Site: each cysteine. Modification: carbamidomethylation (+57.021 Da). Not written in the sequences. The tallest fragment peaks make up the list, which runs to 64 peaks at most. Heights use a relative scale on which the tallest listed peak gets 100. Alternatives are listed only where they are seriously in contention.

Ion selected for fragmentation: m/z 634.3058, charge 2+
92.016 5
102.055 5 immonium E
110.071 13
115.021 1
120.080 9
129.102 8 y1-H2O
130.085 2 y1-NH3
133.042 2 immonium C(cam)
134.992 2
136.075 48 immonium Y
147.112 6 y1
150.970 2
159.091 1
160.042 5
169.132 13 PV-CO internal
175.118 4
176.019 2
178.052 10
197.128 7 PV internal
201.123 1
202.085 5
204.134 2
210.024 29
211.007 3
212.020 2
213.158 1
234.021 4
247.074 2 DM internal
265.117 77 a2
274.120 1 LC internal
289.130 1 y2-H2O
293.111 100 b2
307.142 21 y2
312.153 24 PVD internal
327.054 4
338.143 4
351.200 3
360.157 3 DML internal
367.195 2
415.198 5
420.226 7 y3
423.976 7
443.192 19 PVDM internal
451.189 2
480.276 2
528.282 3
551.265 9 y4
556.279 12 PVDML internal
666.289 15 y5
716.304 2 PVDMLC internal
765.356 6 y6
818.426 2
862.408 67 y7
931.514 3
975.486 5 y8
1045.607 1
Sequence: YEIPVDMLCK - 0.99
Mods: only the fixed ones
Theoretical neutral mass: 1266.5988 Da
Error: -1.4 ppm
Share of listed intensity explained: 77%
Bonds covered: 8 of 9
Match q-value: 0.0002
Protein: Proteasome subunit alpha type-6 (PSMA6, P60900)
Position in protein: 107-116
Organism: Homo sapiens
Termini: one end was not made by the enzyme

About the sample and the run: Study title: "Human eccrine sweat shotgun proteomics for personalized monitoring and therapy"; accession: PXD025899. The analysed material came from Homo sapiens. Sample conditions: material: eccrine sweat; clinical group: healthy. The protein sample was treated with trypsin for digestion. The measurements were made on Q Exactive Plus. Where isotope peaks gave a fragment's charge, it was converted to its singly charged m/z.